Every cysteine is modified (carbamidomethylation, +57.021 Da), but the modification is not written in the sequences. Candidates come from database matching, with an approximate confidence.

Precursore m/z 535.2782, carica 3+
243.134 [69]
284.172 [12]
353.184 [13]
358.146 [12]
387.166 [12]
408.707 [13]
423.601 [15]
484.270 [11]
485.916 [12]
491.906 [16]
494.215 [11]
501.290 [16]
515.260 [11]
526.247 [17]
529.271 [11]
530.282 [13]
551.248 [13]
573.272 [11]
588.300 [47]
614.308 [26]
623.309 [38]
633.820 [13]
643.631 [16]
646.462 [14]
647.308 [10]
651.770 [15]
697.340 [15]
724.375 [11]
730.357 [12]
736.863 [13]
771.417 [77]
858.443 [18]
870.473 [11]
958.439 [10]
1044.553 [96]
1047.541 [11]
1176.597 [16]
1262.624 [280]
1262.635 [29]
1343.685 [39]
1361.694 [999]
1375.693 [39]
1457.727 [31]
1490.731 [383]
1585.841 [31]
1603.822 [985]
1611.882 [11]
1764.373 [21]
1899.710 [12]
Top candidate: IEVSMSSVK(+86.04)CLHK
How sure: 90%
Formula: C68H118N18O22S2; Precursor mass error: +1.1 ppm; Matched intensity: 86%; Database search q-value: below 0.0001; Protein's organism: Mus musculus; Measured neutral mass: 1602.813 Da; Order taken from the database: S7-V8, C10-L11
Fragment annotation:
mz,ion
284.172,y2
771.417,y5
1044.553,y8
588.300,y9++
1262.624,y10
1361.694,y11
1490.731,y12
243.134,b2
647.308,b6
1047.541,b9
1457.727,b12
623.309,y10-NH3++
1343.685,y11-H2O
736.863,y12-H2O++
529.271,prec-H2O+++
1603.822,prec

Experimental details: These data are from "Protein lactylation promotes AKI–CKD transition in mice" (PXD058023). Organism of origin: Mus musculus. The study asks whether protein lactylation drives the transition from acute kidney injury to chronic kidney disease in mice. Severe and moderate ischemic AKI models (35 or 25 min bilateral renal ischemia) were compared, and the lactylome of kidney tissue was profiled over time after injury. Conditions of this sample: material: kidney. Proteolytic enzyme: trypsin. Instrument = timsTOF Pro. Fragments with a clear isotope pattern were recalculated as singly charged ions.